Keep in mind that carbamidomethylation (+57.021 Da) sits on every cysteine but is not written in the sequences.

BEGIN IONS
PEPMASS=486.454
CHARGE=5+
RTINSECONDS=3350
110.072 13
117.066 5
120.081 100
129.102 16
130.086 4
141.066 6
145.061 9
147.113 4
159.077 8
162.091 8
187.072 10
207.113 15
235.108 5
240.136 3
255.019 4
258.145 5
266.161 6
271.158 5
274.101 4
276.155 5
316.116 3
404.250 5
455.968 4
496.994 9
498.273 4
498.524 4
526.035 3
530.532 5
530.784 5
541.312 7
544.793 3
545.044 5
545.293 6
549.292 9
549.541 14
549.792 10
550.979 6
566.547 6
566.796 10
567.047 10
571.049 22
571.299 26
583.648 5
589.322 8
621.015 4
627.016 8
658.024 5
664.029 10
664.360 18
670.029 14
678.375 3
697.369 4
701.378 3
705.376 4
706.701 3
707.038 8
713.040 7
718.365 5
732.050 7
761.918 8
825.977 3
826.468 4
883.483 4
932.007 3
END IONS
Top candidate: FSGEELDKLWREFLHHKEK
Match confidence: 99%
Formula: C112H166N30O31; Monoisotopic mass: 2427.2335 Da; Protein match: Alpha-2-macroglobulin receptor-associated protein (LRPAP1, P30533); Protein positions: 164-182; Organism: Homo sapiens; Neutral mass: 2427.234 Da
Peak assignments:
y1	147.113
y2	276.155
y3	404.250
y4	541.312
y4 2+	271.158
y5	678.375
y10 2+	705.376
y11 2+	761.918
y12 3+	550.979
y13 2+	883.483
y13 3+	589.322
y14 3+	627.016
y15 3+	670.029
y16 3+	713.040
y17 3+	732.050
b2	235.108
b17 3+	718.365
y1-H2O	129.102
y1-NH3	130.086
y2-H2O	258.145
a2	207.113
int(SG-CO)	117.066
int(SG)	145.061
int(GE-CO)	159.077
int(GE)	187.072
int(HK)	266.161
int(SGE)	274.101
int(GEE)	316.116
imm H	110.072
imm F	120.081

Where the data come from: Sample species: Homo sapiens. The proteins had been digested by trypsin. The method of fragmentation was HCD.